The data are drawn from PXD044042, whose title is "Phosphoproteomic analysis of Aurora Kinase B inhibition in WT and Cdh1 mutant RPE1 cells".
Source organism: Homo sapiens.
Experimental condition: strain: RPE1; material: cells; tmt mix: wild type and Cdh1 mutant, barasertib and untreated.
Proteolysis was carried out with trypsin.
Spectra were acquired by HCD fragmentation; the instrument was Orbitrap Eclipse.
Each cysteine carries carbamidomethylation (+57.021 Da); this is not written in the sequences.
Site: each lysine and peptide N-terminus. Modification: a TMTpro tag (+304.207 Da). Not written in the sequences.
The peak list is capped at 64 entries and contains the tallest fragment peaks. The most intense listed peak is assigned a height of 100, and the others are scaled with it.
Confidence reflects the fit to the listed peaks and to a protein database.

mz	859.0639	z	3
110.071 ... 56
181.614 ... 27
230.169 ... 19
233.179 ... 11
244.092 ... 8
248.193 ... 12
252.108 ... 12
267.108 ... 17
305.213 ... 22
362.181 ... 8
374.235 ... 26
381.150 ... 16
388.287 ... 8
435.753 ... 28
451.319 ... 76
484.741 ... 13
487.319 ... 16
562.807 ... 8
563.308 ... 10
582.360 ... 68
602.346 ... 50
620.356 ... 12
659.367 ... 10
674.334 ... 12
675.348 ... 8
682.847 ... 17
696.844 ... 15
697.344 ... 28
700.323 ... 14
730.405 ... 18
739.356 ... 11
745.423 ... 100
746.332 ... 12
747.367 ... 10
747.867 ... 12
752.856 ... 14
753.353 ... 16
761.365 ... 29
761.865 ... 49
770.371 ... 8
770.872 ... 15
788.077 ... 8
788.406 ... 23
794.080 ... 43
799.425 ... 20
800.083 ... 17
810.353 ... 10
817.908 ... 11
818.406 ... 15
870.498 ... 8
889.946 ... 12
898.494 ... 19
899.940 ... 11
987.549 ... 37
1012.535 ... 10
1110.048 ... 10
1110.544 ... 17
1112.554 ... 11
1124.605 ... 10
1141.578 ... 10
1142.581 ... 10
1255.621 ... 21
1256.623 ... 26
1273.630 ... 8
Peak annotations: 451.32 y1 | 582.36 y2 | 745.42 y3 | 987.55 y5 | 1124.61 y6 | 562.81 y6++ | 700.32 b3 | 675.35 y8-H2O++ | 487.32 b2-H3PO4 | 602.35 b3-H3PO4 | 659.37 b4-H3PO4 | 730.41 b5-H3PO4 | 810.35 b12-H3PO4++ | 244.09 DGA internal | 381.15 ENH internal | 110.07 imm. H | 305.21 intact tag | 563.31 y6++ 13C
Candidate: S[+79.9663]LDGAS[+79.9663]VNENHEIYMK (confidence 99%)
PTMs: phosphorylation on S1 and phosphorylation on S6; Share of listed intensity explained: 42%; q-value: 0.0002; Observed mass: 2574.170 Da; Residues the ladder does not order: S1-D3, G4-N10, E12-I13